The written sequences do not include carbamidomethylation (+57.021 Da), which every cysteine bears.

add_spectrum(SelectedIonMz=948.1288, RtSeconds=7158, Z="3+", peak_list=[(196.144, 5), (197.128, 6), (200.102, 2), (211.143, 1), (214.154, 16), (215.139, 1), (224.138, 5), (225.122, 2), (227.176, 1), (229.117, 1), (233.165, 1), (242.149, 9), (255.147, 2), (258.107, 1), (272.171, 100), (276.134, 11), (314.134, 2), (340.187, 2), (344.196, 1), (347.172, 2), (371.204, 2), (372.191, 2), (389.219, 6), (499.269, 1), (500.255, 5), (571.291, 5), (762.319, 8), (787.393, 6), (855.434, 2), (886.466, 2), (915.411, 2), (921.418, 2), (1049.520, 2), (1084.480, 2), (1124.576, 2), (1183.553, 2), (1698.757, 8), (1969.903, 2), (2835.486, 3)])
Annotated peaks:
  272.171 y2
  214.154 a2
  276.134 internal-FQ
  242.149 b2
  197.128 internal-VP
  787.393 y7
  389.219 b3
  571.291 b5-NH3
  224.138 b2-H2O
  500.255 b4-NH3
  886.466 y8
  372.191 b3-NH3
  347.172 internal-FQA
  371.204 b3-H2O
  855.434 b8-H2O
  1969.903 y16
  1049.520 y9
  340.187 internal-PIE
  225.122 b2-NH3
  200.102 internal-QA
  255.147 y2-NH3
  499.269 b4-H2O
  258.107 internal-AAD
  229.117 internal-ID
  211.143 internal-PI
ID: QIFQAADVPIEWEEHYVGTEIDPR
Estimated confidence: very likely
Modifications: none; Chemical formula: C129H188N32O41; Error: +1.3 ppm; Intensity explained: 83%; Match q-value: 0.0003; Precursor neutral mass: 2841.365 Da

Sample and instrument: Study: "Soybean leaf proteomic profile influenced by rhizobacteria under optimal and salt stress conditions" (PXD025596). In terms of species, the sample is from Glycine max. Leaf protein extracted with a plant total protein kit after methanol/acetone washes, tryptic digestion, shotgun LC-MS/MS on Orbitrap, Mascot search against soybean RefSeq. Peptides were generated by digestion with trypsin. MS instrument: Q Exactive HF.